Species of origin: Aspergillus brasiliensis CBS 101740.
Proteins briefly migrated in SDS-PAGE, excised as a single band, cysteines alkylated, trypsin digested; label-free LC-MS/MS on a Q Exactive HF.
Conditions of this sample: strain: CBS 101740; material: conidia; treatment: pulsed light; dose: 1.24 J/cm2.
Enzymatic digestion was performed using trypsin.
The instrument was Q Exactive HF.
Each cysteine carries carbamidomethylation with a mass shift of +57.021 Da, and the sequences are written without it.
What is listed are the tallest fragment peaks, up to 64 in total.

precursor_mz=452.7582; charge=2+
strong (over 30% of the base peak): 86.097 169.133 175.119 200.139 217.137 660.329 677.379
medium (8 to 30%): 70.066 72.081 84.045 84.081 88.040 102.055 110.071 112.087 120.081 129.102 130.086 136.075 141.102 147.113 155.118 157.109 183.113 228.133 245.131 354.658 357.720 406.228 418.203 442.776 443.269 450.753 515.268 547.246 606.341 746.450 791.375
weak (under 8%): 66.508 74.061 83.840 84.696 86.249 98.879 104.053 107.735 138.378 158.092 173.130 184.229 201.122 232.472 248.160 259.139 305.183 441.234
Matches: {"NIASLTGTK": "almost certain"}
Precursor mass error: -0.8 ppm | Intensity explained: 32% | Bond coverage: 6 of 8 | Taxon: Aspergillus brasiliensis | Neutral mass: 903.502 Da | Order not shown by the fragments: N1-I2, S4-L5
Peak identities: 74.06 is immonium T | 84.08 is immonium K-NH3 | 86.10 is immonium L/I | 129.10 is y1-H2O | 130.09 is y1-NH3 | 147.11 is y1 | 200.14 is a2 | 228.13 is b2 | 248.16 is y2 | 305.18 is y3 | 406.23 is y4 | 606.34 is y6 | 677.38 is y7